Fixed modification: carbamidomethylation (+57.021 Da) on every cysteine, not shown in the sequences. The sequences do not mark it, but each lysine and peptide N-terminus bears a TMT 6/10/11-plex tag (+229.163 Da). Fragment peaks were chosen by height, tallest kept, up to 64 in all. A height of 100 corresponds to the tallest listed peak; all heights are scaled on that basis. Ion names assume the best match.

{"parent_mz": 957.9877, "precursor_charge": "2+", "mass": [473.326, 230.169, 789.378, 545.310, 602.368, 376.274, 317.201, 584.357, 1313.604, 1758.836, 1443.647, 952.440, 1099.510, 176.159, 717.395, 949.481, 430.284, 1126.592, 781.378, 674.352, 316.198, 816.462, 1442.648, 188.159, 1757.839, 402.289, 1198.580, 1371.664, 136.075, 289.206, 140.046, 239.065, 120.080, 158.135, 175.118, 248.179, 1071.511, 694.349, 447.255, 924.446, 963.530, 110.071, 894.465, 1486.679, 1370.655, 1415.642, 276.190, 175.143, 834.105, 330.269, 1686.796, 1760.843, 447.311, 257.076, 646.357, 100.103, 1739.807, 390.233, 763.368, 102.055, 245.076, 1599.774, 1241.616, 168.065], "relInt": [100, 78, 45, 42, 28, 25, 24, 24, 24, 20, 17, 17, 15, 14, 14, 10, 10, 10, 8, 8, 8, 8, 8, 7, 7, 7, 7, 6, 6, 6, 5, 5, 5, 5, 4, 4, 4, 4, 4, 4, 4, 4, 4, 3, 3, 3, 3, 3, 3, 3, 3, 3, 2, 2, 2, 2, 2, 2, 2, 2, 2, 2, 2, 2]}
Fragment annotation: 102.06 -> immonium E; 120.08 -> immonium F; 136.08 -> immonium Y; 230.17 -> intact tag; 245.08 -> int DE; 289.21 -> a1; 317.20 -> b1; 376.27 -> y1; 402.29 -> a2; 430.28 -> b2; 473.33 -> y2; 545.31 -> b3; 584.36 -> y3-H2O; 602.37 -> y3; 646.36 -> a4; 674.35 -> b4; 717.40 -> y4; 789.38 -> b5; 816.46 -> y5; 924.45 -> a6; 949.48 -> precursor-NH3++; 952.44 -> b6; 963.53 -> y6; 1071.51 -> a7; 1099.51 -> b7; 1126.59 -> y7; 1198.58 -> b8; 1241.62 -> y8; 1313.60 -> b9; 1370.66 -> y9; 1442.65 -> b10
Rank 1: SLDEDYFVDEPK
Confidence: very strong
Chemical formula: C81[13C]8H133N15[15N]2O29; Calculated monoisotopic mass: 1913.9664 Da; Error: -2.9 ppm; Explained intensity: 76%; Cleavages seen: 11 of 11; Protein match: Kinesin-like protein 6 (NEMVEDRAFT_v1g245960, A7SL10); Location: 747-758; Organism: Nematostella vectensis

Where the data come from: Taxon: Nematostella vectensis. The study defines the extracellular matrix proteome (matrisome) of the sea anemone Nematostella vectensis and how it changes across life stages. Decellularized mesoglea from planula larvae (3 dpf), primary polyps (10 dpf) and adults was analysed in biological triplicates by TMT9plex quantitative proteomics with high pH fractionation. Conditions of this sample: material: decellularized mesoglea (extracellular matrix). Peptides were generated by digestion with trypsin. Analysis was carried out on Q Exactive.